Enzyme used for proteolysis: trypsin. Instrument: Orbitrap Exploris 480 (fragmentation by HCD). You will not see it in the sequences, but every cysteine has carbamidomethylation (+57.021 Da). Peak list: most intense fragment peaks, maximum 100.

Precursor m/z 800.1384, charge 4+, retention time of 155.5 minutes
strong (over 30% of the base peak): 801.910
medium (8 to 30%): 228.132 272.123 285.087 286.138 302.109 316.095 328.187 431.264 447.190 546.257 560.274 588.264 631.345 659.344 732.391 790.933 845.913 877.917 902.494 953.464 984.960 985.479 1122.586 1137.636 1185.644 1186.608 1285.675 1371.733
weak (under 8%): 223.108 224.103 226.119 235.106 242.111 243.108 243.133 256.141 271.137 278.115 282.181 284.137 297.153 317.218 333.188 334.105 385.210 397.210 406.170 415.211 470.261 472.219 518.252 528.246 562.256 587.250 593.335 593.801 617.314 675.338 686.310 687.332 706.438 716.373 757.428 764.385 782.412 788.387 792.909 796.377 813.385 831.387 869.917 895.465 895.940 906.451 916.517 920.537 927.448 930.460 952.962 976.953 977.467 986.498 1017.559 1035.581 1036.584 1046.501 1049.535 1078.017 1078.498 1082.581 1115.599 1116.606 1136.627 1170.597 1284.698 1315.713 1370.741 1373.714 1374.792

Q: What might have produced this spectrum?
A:
  LVDSMIVDGLWDVYNQYHM(ox)GITAENVAK [0.99]

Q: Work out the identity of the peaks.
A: 317.218 = y3 +VAK, 431.264 = y4 +N, 631.345 = y6 +AE, 732.391 = y7 +T, 902.494 = y9 +GI, 1049.535 = y10 +M(ox), 1186.608 = y11 +H, 593.801 = y11(2+), 675.338 = y12(2+) +Y, 796.377 = y14(2+) +NQ, 877.917 = y15(2+) +Y, 927.448 = y16(2+) +V, 984.960 = y17(2+) +D, 1078.017 = y18(2+) +W, 328.187 = b3 +LVD, 415.211 = b4 +S, 546.257 = b5 +M, 659.344 = b6 +I, 930.460 = b9 +VDG, 1122.586 = y11-CH4SO, 764.385 = y14-CH4SO(2+), 845.913 = y15-CH4SO(2+), 952.962 = y17-CH4SO(2+), 397.210 = b4-H2O, 528.246 = b5-H2O, 272.123 = int(VDG), 286.138 = int(DGL), 316.095 = int(DSM-H2O), 334.105 = int(DSM), 385.210 = int(IVDG), 406.170 = int(YNQ), 447.190 = int(DSMI), 472.219 = int(DGLW), 953.464 = y17-CH4SO(2+) 13C
Likely co-fragmented peptide: QVSFTDTIFIIGTR, 2+, precursor 799.43. Ions: 333.188 = y3, 1035.581 = y9, 1136.627 = y10, 1370.741 = y12